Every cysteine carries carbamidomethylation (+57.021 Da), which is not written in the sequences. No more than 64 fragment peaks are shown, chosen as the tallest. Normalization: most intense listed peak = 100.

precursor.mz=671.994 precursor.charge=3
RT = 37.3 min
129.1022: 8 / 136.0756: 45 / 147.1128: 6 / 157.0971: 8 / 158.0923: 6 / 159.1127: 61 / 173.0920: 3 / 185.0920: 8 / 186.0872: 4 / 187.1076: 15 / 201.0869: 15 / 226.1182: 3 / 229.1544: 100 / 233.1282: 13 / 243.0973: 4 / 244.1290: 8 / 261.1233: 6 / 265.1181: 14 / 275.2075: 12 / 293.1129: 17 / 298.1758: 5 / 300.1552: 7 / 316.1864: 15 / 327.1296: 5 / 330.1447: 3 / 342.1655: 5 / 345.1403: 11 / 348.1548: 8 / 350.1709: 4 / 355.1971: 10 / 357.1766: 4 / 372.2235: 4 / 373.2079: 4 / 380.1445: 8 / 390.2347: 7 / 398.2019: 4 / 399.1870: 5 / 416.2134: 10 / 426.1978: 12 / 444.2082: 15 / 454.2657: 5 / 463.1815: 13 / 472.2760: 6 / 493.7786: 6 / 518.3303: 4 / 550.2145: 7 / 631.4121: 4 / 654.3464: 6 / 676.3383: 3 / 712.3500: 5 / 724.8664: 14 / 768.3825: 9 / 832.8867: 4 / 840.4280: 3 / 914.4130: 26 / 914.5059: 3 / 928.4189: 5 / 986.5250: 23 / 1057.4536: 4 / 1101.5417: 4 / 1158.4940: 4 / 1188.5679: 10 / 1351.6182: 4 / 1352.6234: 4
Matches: {"SVYESPYSDPEELKDKK": "near certain, 99%"}
Formula: C89H136N20O33
Monoisotopic mass: 2012.9579 Da
Cleavages seen: 11 of 16
Observed mass: 2012.960 Da
Matched peaks:
129.1022: 8 y1-H2O / 136.0756: 45 immonium Y / 147.1128: 6 y1 / 157.0971: 8 none / 158.0923: 6 none / 159.1127: 61 a2 / 173.0920: 3 none / 185.0920: 8 none / 186.0872: 4 none / 187.1076: 15 b2 / 201.0869: 15 none / 226.1182: 3 none / 229.1544: 100 none / 233.1282: 13 none / 243.0973: 4 none / 244.1290: 8 none / 261.1233: 6 none / 265.1181: 14 none / 275.2075: 12 y2 / 293.1129: 17 none / 298.1758: 5 none / 300.1552: 7 none / 316.1864: 15 none / 327.1296: 5 none / 330.1447: 3 int. SPY-H2O / 342.1655: 5 none / 345.1403: 11 none / 348.1548: 8 int. SPY / 350.1709: 4 b3 / 355.1971: 10 none / 357.1766: 4 none / 372.2235: 4 y3-H2O / 373.2079: 4 y3-NH3 / 380.1445: 8 int. YES / 390.2347: 7 y3 / 398.2019: 4 none / 399.1870: 5 none / 416.2134: 10 none / 426.1978: 12 none / 444.2082: 15 none / 454.2657: 5 none / 463.1815: 13 int. PYSD / 472.2760: 6 none / 493.7786: 6 y8²⁺ / 518.3303: 4 y4 / 550.2145: 7 none / 631.4121: 4 y5 / 654.3464: 6 none / 676.3383: 3 y11²⁺ / 712.3500: 5 int. PEELKD / 724.8664: 14 y12²⁺ / 768.3825: 9 y13²⁺ / 832.8867: 4 none / 840.4280: 3 none / 914.4130: 26 none / 914.5059: 3 none / 928.4189: 5 none / 986.5250: 23 none / 1057.4536: 4 none / 1101.5417: 4 none / 1158.4940: 4 none / 1188.5679: 10 none / 1351.6182: 4 none / 1352.6234: 4 none

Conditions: Taxonomy: Homo sapiens. The sample: clinical group: histologically normal; time: adult; material: CD8+ T cells; extract: basic reversed-phase peptide fractionation; method: basic reversed-phase fractionation, LTQ Orbitrap Elite; fraction: 19. MS2 fragmentation method: HCD.